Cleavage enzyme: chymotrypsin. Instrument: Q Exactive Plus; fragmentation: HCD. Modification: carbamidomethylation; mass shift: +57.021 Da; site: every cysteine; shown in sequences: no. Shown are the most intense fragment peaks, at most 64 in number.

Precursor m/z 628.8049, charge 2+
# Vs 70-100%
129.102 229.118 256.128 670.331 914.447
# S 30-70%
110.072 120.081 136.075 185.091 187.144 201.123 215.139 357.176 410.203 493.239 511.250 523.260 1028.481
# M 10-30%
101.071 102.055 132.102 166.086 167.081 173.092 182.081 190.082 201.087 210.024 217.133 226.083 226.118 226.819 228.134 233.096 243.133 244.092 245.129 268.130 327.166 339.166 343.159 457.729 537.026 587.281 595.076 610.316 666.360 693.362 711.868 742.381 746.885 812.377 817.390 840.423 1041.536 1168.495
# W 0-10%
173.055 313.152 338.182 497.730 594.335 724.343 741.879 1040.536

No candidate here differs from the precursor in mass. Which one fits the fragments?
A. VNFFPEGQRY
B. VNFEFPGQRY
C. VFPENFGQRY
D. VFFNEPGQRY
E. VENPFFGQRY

E

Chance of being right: 99%
Annotated peaks: imm Q (101.071); imm E (102.055); imm F (120.081); imm Y (136.075); y1 (182.081); a2 (201.123); b2 (229.118); y2 (338.182); b3 (343.159); y7++ (457.729); y4 (523.260); b5 (587.281); y5 (670.331); y6 (817.390); y7 (914.447); y8 (1028.481)